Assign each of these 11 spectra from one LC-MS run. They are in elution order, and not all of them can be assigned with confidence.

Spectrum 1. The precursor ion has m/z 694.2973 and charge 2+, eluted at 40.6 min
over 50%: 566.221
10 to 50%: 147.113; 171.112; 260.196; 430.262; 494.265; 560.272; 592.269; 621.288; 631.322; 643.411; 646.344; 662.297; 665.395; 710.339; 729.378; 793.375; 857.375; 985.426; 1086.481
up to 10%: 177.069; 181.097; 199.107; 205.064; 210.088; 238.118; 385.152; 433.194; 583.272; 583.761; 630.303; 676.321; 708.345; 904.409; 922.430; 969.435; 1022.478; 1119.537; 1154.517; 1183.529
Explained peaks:
ion	m/z
y1 +K	147.11
y2 +I	260.20
y7	857.38
y8 +Q	985.43
y9 +T	1086.48
y10 +P	1183.53
y10^2	592.27
b2 +M(+15.99)G	205.06
y10-NH3^2	583.76
b3-CH4SO	238.12
b4-H2O	385.15
a2	177.07
precursor-CH4SO^2	662.30
Interpretation: M(+15.99)GPTQMTDSM(+31.99)IK 50%; M(+15.99)GPTQM(+31.99)TDSMIK 40%
Same sequence; the site is what is uncertain.

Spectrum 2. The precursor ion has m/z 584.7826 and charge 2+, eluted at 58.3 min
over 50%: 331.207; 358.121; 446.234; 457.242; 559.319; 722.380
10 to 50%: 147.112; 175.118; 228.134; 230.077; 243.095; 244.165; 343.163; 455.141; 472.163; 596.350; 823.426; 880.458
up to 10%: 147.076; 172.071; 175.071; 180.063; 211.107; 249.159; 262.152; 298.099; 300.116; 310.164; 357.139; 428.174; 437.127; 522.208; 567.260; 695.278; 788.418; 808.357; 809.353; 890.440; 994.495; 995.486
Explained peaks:
ion	m/z
y1 +R	175.12
y3 +GV	331.21
y4 +N(+0.98)	446.23
y5 +L	559.32
y6 +Y	722.38
y7 +T	823.43
y8 +G	880.46
y9 +N	994.50
b2 +SS	175.07
a2	147.08
Interpretation: SSNGTYLN(+0.98)GVR 99%
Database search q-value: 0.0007
Source protein: FHA domain-containing protein (B9G79_15965, A0A1Z3NBY4)
Residues the ladder does not order: G9-V10

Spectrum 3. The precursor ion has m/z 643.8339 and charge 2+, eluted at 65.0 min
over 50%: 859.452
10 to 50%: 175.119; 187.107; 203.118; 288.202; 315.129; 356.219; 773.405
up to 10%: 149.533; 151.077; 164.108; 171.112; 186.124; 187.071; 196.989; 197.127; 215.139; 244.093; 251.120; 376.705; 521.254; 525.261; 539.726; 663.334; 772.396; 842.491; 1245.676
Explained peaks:
ion	m/z
y5	521.25
y7 +AA	663.33
y9 +PV	859.45
b2 +AN(+0.98)	187.07
b3 +Q	315.13
b5 +LP	525.26
internal VA	171.11
internal PV	197.13
internal N(+0.98)Q	244.09
Interpretation: AN(+0.98)QLPVAAADTSK 98%
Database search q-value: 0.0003
Residues the ladder does not order: A1-N2, A9-K13

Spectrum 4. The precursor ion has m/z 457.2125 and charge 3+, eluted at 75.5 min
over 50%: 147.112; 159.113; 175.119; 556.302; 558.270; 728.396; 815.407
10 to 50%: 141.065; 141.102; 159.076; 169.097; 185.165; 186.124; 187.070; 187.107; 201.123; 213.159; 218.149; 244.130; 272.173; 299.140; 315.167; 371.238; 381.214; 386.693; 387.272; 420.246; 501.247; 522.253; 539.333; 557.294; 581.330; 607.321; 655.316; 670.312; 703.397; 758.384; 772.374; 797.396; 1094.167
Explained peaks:
ion	m/z
y1 +R	175.12
y2 +P	272.17
y4 +HF	556.30
y6 +TD	772.37
y6^2	386.69
y9^2 +N(+0.98)GV	522.25
a2	299.14
Interpretation: YYN(+0.98)GVTDHFPR 55%

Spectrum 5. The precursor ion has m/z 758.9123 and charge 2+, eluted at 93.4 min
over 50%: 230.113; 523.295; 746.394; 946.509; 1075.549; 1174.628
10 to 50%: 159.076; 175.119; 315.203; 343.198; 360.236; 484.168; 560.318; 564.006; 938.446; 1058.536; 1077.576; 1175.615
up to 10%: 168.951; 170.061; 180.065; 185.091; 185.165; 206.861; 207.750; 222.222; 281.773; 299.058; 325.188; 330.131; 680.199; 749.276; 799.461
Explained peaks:
ion	m/z
y1 +R	175.12
y2 +K(+57.02)	360.24
y4 +AE	560.32
y5 +W	746.39
y7 +SL	946.51
y8 +E	1075.55
y9 +V	1174.63
b2 +SA	159.08
b3 +A	230.11
b4 +L	343.20
y8-NH3	1058.54
b4-H2O	325.19
a4	315.20
Interpretation: SAALVESLWAEK(+57.02)R 75%

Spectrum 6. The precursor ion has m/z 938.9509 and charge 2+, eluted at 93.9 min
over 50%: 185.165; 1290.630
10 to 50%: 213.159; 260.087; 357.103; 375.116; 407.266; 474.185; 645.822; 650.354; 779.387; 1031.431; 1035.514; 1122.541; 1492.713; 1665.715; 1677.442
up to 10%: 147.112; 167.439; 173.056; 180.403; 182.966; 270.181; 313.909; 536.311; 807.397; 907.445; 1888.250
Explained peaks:
ion	m/z
y1 +K	147.11
y3 +FL	407.27
y4 +E	536.31
y5 +N	650.35
y6 +E	779.39
y7 +Q	907.45
y8 +Q	1035.51
y9 +S	1122.54
y11 +PA	1290.63
y11^2	645.82
y13 +SD	1492.71
b2 +IV	213.16
b3 +G	270.18
a2	185.17
internal GD	173.06
internal GDS	260.09
internal GDSD	375.12
Interpretation: IVGDSDPASQQENEFLK 99%
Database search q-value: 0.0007
Source protein: Flagellar motor switch protein FliG C-terminal domain-containing protein (B9G79_14110, A0A1Z3NB04)
Residues the ladder does not order: I1-V2, S5-D6, P7-A8, F15-L16

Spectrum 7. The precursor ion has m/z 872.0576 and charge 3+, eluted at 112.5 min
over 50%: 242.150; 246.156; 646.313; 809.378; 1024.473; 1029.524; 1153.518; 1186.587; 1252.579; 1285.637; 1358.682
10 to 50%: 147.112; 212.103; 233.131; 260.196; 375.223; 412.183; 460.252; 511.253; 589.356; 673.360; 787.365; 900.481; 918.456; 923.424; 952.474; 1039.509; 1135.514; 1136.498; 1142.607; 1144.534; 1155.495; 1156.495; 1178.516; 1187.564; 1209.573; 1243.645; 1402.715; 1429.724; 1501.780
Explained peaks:
ion	m/z
y2 +AR	246.16
y4 +VD	460.25
y6 +GE	646.31
y7 +Y	809.38
y8 +N	923.42
y9 +T	1024.47
y10 +E	1153.52
y11 +V	1252.58
b7	787.37
y10-H2O	1135.51
y10-NH3	1136.50
internal EPNA	412.18
internal PNAEV	511.25
Interpretation: FEPNAEVADGGC(+57.02)IVETNYGEVDAR at M+2 90%
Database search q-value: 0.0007
Source protein: Flagellar assembly protein FliH (B9G79_02460, A0A1Z3N4W5)
Residues the ladder does not order: F1-V7, A8-I13, G19-E20, V21-D22, A23-R24

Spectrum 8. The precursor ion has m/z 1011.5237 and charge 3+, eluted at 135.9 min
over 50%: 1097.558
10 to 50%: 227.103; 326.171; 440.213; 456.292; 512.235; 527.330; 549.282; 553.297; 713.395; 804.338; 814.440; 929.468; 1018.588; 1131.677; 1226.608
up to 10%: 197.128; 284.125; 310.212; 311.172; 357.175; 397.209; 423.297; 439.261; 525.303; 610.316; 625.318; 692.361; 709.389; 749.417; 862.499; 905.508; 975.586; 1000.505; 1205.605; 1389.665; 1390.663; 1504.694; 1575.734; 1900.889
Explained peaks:
ion	m/z
y4	456.29
y5 +A	527.33
y7 +GE	713.40
y8 +T	814.44
y9 +D	929.47
y10 +A	1000.51
y11 +P	1097.56
y11^2	549.28
y12 +E	1226.61
y13 +Y	1389.67
y14 +D	1504.69
y15 +A	1575.73
y18 +PEV	1900.89
b7	709.39
b9 +PV	905.51
b10 +I	1018.59
b11 +L	1131.68
b7-NH3	692.36
internal VP	197.13
internal PE	227.10
internal PAD	284.13
internal LPV	310.21
internal PVN	311.17
internal PEV	326.17
internal NEL	357.18
internal PEVA	397.21
internal LPVI	423.30
internal PVNE	440.21
internal PEVAD	512.24
internal PVNEL	553.30
y13 M+1	1390.66
Interpretation: GVPVNELPVILPEVADYEPADTGEAPLAR at M+1 99%
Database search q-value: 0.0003
Source protein: Leucine--tRNA ligase (leuS, Q6MQU3)
Residues the ladder does not order: G1-L7, P8-V9, P12-V14, G23-E24, P26-R29

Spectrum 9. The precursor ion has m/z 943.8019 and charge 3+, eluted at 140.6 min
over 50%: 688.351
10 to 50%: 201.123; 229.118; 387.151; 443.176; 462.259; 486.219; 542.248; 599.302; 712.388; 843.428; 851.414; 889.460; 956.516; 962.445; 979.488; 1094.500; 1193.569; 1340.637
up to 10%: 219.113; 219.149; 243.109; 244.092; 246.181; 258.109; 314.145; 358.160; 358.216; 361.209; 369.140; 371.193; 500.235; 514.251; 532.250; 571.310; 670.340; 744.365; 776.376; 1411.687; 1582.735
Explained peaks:
ion	m/z
y2 +VK	246.18
y3 +D	361.21
y4 +T	462.26
y6 +PE	688.35
y7 +Y	851.41
y9 +DQ	1094.50
y10 +V	1193.57
y11 +F	1340.64
y12 +A	1411.69
y14 +GN	1582.74
b2 +VE	229.12
b3 +E	358.16
b4 +Q	486.22
b5 +I	599.30
b6 +I	712.39
b7 +M	843.43
b8 +I	956.52
y6-H2O	670.34
y8-NH3	962.45
a2	201.12
a5	571.31
internal FA	219.11
internal AGN	243.11
internal DQ	244.09
internal EQ	258.11
internal AAGN	314.15
internal IIM	358.22
internal EEQ-H2O	369.14
internal EQI	371.19
internal EEQ	387.15
internal PETD	443.18
internal EEQI	500.24
internal PETDV	542.25
Interpretation: VEEQIIMIFAAGNAFVDQYPETDVK at M+2 99%
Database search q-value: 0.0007
Source protein: ATP synthase subunit alpha (atpA, Q6MGM5)
Residues the ladder does not order: V1-E2, F9-A11, G12-N13, D17-Q18, P20-E21, V24-K25

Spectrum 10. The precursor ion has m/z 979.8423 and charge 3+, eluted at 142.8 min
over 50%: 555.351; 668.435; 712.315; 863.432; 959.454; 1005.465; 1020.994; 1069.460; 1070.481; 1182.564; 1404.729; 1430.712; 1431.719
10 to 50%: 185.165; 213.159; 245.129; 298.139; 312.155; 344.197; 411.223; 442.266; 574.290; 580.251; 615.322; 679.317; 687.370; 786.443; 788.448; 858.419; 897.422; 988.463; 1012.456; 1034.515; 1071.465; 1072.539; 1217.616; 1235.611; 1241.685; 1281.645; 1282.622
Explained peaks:
ion	m/z
y5	580.25
y6 +V	679.32
y8 +AF	897.42
y9 +D	1012.46
y10 +G	1069.46
y11 +L	1182.56
y12 +V	1281.65
b2 +VI	213.16
b6	555.35
b7 +I	668.44
y2-NH3	245.13
y6-CH4SO	615.32
a2	185.17
Interpretation: VILTGAIPAGELEDYIVLGDAFVNM(+15.99)GSR at M+1 90%
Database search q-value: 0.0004
Source protein: Glycosyltransferase (B9G79_14890, A0A1Z3NBD5)
Residues the ladder does not order: V1-I2, L3-A6, P8-I16, A21-F22, N24-R28

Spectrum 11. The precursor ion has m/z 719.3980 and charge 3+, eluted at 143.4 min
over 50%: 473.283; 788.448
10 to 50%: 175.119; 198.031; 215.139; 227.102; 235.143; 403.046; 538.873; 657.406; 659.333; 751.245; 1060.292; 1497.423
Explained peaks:
ion	m/z
y1 +R	175.12
y5	473.28
y7 +AL	657.41
y8 +M	788.45
b2 +PE	227.10
b6	659.33
internal TL	215.14
Interpretation: PETLAFIASPEIVMALGLAGR 90%
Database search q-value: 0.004
Residues the ladder does not order: P1-E2, T3-F6, I7-V13, A15-L16, G17-G20

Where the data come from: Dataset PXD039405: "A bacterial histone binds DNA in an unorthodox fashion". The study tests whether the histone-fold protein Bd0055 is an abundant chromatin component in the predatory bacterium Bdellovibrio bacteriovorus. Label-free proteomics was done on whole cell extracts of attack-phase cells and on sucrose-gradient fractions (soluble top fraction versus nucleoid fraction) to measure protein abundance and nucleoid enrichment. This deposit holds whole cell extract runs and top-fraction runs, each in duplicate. The sample: organism: Bdellovibrio bacteriovorus; material: cells; extract: whole cell extract; method: Q Exactive, HCD, 120 min gradient. The enzyme used for digestion was trypsin. The experiment used HCD for fragmentation.